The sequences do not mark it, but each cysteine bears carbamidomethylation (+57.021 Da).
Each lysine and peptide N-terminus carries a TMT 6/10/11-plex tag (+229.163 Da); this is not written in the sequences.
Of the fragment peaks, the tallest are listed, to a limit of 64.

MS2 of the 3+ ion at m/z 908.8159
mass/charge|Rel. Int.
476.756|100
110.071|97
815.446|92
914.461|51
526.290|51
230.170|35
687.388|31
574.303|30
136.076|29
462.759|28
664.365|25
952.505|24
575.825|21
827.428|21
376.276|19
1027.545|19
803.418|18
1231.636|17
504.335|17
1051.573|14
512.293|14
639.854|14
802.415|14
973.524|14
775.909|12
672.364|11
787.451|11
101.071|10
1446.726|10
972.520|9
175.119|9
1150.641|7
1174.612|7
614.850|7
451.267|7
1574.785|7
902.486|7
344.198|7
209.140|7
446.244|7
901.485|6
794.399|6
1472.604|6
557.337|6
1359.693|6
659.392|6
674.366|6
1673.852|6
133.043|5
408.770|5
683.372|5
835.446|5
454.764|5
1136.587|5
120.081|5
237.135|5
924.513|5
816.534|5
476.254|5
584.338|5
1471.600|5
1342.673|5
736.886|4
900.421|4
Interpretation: SEQLQHVVQSQGFISYCQK, 99%
Mods: only the fixed ones | Precursor error: +5.6 ppm | Bonds covered: 18 of 18 | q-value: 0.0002 | From protein: Protein transport protein Sec31A (Sec31a, Q9Z2Q1) | Position in protein: 441-459 | Taxon: Rattus norvegicus
Explained peaks: 101.071 imm. Q; 110.071 imm. H; 120.081 imm. F; 133.043 imm. C(cam); 136.076 imm. Y; 209.140 int. HV-CO; 230.170 whole tag; 237.135 int. HV; 376.276 y1; 446.244 b2; 476.756 b6 2+; 504.335 y2; 526.290 b7 2+; 574.303 b3; 575.825 b8 2+; 639.854 b9 2+; 659.392 a4; 664.365 y3; 674.366 b10-H2O 2+; 683.372 b10 2+; 687.388 b4; 775.909 b12 2+; 787.451 a5; 803.418 y18 3+; 815.446 b5; 827.428 y4; 914.461 y5; 924.513 a6; 952.505 b6; 1027.545 y6; 1051.573 b7; 1150.641 b8; 1174.612 y7; 1231.636 y8; 1342.673 y9-NH3; 1359.693 y9; 1446.726 y10; 1574.785 y11; 1673.852 y12

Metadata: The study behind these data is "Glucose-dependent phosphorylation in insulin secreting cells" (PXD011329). The sample comes from Rattus norvegicus. Sample conditions: strain: INS-1E; material: cell lysate; medium: Krebs-Ringer bicarbonate HEPES buffer; extract: TiO2 phosphopeptide-enriched; multiplexed conditions: high glucose 16.7 mM and low glucose 2.5 mM at 5, 30 and 60 min. The proteins underwent trypsin digestion. Analysis was carried out on LTQ Orbitrap Elite.